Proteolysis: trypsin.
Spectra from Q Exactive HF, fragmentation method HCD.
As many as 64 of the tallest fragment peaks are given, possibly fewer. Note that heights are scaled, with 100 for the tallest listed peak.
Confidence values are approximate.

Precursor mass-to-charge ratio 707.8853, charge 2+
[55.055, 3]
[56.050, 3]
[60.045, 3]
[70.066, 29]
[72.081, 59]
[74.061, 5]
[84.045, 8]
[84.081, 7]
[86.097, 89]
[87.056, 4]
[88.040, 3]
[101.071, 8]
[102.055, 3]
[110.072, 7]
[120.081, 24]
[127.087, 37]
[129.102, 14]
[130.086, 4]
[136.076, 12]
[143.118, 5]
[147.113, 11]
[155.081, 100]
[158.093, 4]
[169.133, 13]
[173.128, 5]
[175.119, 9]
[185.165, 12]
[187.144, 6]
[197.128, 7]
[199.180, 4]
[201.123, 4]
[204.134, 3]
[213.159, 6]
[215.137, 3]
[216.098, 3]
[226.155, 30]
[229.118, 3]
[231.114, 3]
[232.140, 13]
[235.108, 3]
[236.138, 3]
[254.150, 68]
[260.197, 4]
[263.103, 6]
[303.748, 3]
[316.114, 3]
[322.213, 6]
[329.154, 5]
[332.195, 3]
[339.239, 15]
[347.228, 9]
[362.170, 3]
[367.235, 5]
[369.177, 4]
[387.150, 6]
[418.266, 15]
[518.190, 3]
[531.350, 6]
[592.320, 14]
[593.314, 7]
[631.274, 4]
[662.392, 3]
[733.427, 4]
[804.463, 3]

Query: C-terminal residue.
Lysine, i.e. K.

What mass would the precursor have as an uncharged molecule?
Neutral mass = 2 × (m/z − 1.00728) = 1413.756 Da.

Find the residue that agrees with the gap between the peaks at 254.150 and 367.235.
Subtraction gives 113.085, which matches the residue mass of leucine or isoleucine (L/I) (113.084).

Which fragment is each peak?
155.081 b2; 86.097 Imm-L/I; 254.150 b3; 72.081 Imm-V; 127.087 a2; 226.155 a3; 70.066 Imm-P; 339.239 a4; 418.266 y4; 129.102 y1-H2O; 169.133 int(PV-CO); 185.165 int(VI-CO); 147.113 y1; 347.228 y3; 84.045 Imm-E-H2O; 197.128 int(PV); 84.081 Imm-K-NH3; 213.159 int(VI); 387.150 int(DEAA); 531.350 y5; 367.235 b4; 173.128 int(SL-CO); 130.086 y1-NH3; 733.427 y7; 260.197 y2; 201.123 int(SL); 316.114 int(DEA); 662.392 y6; 229.118 int(ID); 102.055 Imm-E; 804.463 y8; 60.045 Imm-S; 88.040 Imm-D; 236.138 b3-H2O

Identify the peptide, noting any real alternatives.
GPVIDEAAMIASLK
Confidence: 99%

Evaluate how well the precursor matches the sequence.
Theoretical m/z = 707.8842, thus error = +1.6 ppm.

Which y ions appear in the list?
y1, y2, y3, y4, y5, y6, y7 and y8.

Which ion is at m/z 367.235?
That's b4 at m/z 367.235, in other words the first 4 residues (GPVI), charge 1+.

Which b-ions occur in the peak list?
b2, b3 and b4.